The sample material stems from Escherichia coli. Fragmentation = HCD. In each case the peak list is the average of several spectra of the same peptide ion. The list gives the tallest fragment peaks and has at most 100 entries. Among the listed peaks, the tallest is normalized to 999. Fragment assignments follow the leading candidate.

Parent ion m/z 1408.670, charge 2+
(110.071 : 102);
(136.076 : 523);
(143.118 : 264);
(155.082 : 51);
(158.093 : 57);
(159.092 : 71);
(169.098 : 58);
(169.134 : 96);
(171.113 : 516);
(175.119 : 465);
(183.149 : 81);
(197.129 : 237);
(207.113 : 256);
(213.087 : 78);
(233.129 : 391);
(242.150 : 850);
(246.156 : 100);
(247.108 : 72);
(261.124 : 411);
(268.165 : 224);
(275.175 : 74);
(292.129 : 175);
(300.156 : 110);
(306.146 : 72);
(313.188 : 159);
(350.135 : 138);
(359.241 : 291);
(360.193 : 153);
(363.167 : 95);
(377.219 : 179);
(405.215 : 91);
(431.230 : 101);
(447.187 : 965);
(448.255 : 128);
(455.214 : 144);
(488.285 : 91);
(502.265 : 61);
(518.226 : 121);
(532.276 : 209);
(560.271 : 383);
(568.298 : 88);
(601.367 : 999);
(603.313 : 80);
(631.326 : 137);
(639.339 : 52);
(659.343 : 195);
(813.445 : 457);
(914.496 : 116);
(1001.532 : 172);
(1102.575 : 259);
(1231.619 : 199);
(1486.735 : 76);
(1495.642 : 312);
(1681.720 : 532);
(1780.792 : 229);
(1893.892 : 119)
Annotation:
| m/z | ion |
|---|---|
| 136.076 | immonium Y |
| 143.118 | a2+ |
| 158.093 | y1-NH3+ |
| 159.092 | immonium W |
| 169.098 | internal AP |
| 171.113 | b2+ |
| 175.119 | y1+ |
| 213.087 | internal PD |
| 233.129 | internal PY-CO |
| 242.150 | b3+ |
| 246.156 | y2+ |
| 261.124 | internal PY |
| 300.156 | internal ADL |
| 306.146 | internal AYA |
| 350.135 | internal YAD |
| 359.241 | y3+ |
| 377.219 | a4+ |
| 405.215 | b4+ |
| 447.187 | internal PYAD |
| 455.214 | internal PDLE |
| 488.285 | y4+ |
| 560.271 | internal PYADL |
| 568.298 | internal PDLEL |
| 601.367 | y5+ |
| 639.339 | internal PDLELA |
| 659.343 | internal PYADLV |
| 813.445 | y7+ |
| 914.496 | y8+ |
| 1001.532 | y9+ |
| 1102.575 | y10+ |
| 1231.619 | y11+ |
Leading candidate: GLAYAPYADLVWC[+162.0528]ETSTPDLELAR (firm, 99%)
Theoretical neutral mass: 2815.3262 Da | Matched intensity: 69% | From protein: Isocitrate lyase (aceA, P0A9G6) | Position in protein: 276-299 | Order not fixed by the main ion series: G1-L2, A5-C13, P18-D19